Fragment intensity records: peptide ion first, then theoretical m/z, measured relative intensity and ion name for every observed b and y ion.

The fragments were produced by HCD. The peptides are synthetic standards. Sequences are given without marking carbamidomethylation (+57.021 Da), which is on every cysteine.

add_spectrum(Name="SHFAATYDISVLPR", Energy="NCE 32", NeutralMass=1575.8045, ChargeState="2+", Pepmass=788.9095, peakList=[(175.1190,5,"y1"),(225.0982,100,"b2"),(272.1717,9,"y2"),(372.1666,46,"b3"),(385.2558,8,"y3"),(443.2037,15,"b4"),(484.3242,2,"y4"),(514.2408,8,"b5"),(571.3562,6,"y5"),(615.2885,3,"b6"),(684.4403,37,"y6"),(745.3936,4,"y13²⁺"),(799.4672,7,"y7"),(893.3788,3,"b8"),(962.5306,11,"y8"),(1006.4629,1,"b9"),(1063.5782,22,"y9"),(1134.6154,28,"y10"),(1205.6525,43,"y11"),(1352.7208,52,"y12")])

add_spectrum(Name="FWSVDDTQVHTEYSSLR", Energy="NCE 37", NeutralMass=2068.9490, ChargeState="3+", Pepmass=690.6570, peakList=[(175.1190,35,"y1"),(288.2030,6,"y2"),(334.1550,27,"b2"),(375.2350,6,"y3"),(421.1870,5,"b3"),(462.2671,13,"y4"),(496.7434,18,"y8²⁺"),(546.2776,3,"y9²⁺"),(625.3304,28,"y5"),(660.8307,7,"y11²⁺"),(718.3442,4,"y12²⁺"),(750.3093,1,"b6"),(754.3730,36,"y6"),(775.8577,10,"y13²⁺"),(825.3919,5,"y14²⁺"),(855.4207,62,"y7"),(868.9080,8,"y15²⁺"),(992.4796,100,"y8"),(1091.5480,33,"y9"),(1219.6066,11,"y10"),(1320.6543,5,"y11"),(1435.6812,5,"y12"),(1550.7081,6,"y13")])

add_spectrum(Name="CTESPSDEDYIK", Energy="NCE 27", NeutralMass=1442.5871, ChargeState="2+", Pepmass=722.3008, peakList=[(147.1128,11,"y1"),(260.1969,1,"y2"),(262.0856,31,"b2"),(391.1282,25,"b3"),(423.2602,9,"y3"),(478.1602,18,"b4"),(483.7244,14,"y8²⁺"),(527.2404,5,"y9²⁺"),(538.2871,4,"y4"),(667.3297,6,"y5"),(869.3887,9,"y7"),(966.4415,100,"y8"),(1021.3415,2,"b9"),(1053.4735,63,"y9"),(1182.5161,47,"y10"),(1283.5637,7,"y11")])

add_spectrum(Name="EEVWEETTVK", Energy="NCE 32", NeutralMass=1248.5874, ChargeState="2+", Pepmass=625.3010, peakList=[(147.1128,22,"y1"),(246.1812,12,"y2"),(259.0925,69,"b2"),(347.2289,11,"y3"),(358.1609,9,"b3"),(446.7242,9,"y7²⁺"),(448.2766,17,"y4"),(577.3192,29,"y5"),(706.3618,80,"y6"),(892.4411,100,"y7"),(991.5095,26,"y8")])

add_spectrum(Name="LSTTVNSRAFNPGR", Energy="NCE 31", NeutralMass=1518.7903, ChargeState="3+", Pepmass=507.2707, peakList=[(175.1190,3,"y1"),(201.1234,11,"b2"),(329.1932,4,"y3"),(443.2361,2,"y4"),(452.7410,3,"y8²⁺"),(509.7625,19,"y9²⁺"),(559.2967,27,"y10²⁺"),(590.3045,2,"y5"),(609.8206,37,"y11²⁺"),(660.3444,94,"y12²⁺"),(661.3416,19,"y6"),(673.3466,2,"b13²⁺"),(703.8604,100,"y13²⁺")])

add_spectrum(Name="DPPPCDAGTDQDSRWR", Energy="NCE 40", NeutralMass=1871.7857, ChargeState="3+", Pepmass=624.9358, peakList=[(175.1190,52,"y1"),(213.0870,58,"b2"),(302.6693,58,"y4²⁺"),(310.1397,19,"b3"),(361.1983,24,"y2"),(407.1925,3,"b4"),(424.2121,52,"y6²⁺"),(481.7256,4,"y7²⁺"),(517.2994,2,"y3"),(532.2494,4,"y8²⁺"),(560.7601,12,"y9²⁺"),(596.2787,100,"y10²⁺"),(604.3314,39,"y4"),(653.7922,30,"y11²⁺"),(719.3583,2,"y5"),(733.8075,45,"y12²⁺"),(782.3339,82,"y13²⁺"),(830.8603,24,"y14²⁺"),(847.4169,14,"y6"),(962.4438,2,"y7"),(1120.5131,2,"y9"),(1191.5502,3,"y10")])

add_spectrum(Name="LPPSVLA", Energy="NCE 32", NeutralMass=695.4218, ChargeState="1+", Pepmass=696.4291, peakList=[(203.1390,2,"y2"),(211.1441,35,"b2"),(302.2074,2,"y3"),(308.1969,6,"b3"),(395.2289,9,"b4"),(486.2922,13,"y5"),(494.2973,48,"b5"),(583.3450,100,"y6"),(607.3813,22,"b6")])

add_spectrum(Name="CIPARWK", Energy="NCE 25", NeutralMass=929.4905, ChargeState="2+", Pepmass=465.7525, peakList=[(147.1128,2,"y1"),(274.1220,19,"b2"),(329.1952,16,"y5²⁺"),(560.3303,1,"y4"),(657.3831,100,"y5")])

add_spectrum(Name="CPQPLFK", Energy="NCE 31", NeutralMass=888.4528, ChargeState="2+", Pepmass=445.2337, peakList=[(147.1128,42,"y1"),(258.0907,18,"b2"),(294.1812,56,"y2"),(365.2183,44,"y6²⁺"),(386.1493,33,"b3"),(407.2653,9,"y3"),(483.2020,7,"b4"),(504.3181,100,"y4"),(596.2861,13,"b5"),(632.3766,11,"y5"),(729.4294,35,"y6"),(743.3545,5,"b6")])

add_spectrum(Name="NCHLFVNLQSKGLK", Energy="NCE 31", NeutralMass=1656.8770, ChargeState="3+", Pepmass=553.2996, peakList=[(147.1128,55,"y1"),(260.1969,29,"y2"),(275.0808,26,"b2"),(317.2183,36,"y3"),(336.6497,6,"b5²⁺"),(386.1840,4,"b6²⁺"),(387.2476,20,"y7²⁺"),(412.1398,45,"b3"),(443.2054,22,"b7²⁺"),(444.2691,20,"y8²⁺"),(445.3133,13,"y4"),(493.8033,13,"y9²⁺"),(499.7475,14,"b8²⁺"),(525.2238,74,"b4"),(532.3453,98,"y5"),(567.3375,23,"y10²⁺"),(623.8795,23,"y11²⁺"),(660.4039,99,"y6"),(671.3403,5,"b11²⁺"),(672.2922,100,"b5"),(692.4090,52,"y12²⁺"),(699.8510,13,"b12²⁺"),(771.3607,58,"b6"),(773.4880,49,"y7"),(885.4036,67,"b7"),(887.5309,53,"y8"),(986.5993,12,"y9"),(998.4877,14,"b8"),(1133.6677,13,"y10")])

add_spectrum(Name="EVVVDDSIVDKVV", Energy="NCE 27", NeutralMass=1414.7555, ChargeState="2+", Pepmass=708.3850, peakList=[(217.1547,2,"y2"),(229.1183,100,"b2"),(328.1867,83,"b3"),(427.2551,13,"b4"),(460.2766,13,"y4"),(542.2820,4,"b5"),(874.4880,21,"y8"),(989.5150,55,"y9"),(1088.5834,40,"y10"),(1187.6519,17,"y11")])

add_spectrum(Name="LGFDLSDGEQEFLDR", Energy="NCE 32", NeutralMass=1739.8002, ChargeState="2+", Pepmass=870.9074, peakList=[(171.1128,14,"b2"),(175.1190,30,"y1"),(290.1459,21,"y2"),(318.1812,9,"b3"),(403.2299,18,"y3"),(433.2082,50,"b4"),(546.2922,6,"b5"),(550.2984,26,"y4"),(598.2650,1,"y10²⁺"),(633.3243,2,"b6"),(679.3409,16,"y5"),(748.3512,2,"b7"),(805.3727,2,"b8"),(807.3995,22,"y6"),(934.4153,2,"b9"),(936.4421,8,"y7"),(993.4636,59,"y8"),(1108.4906,45,"y9"),(1195.5226,100,"y10"),(1308.6067,24,"y11"),(1423.6335,20,"y12"),(1627.7235,3,"y14")])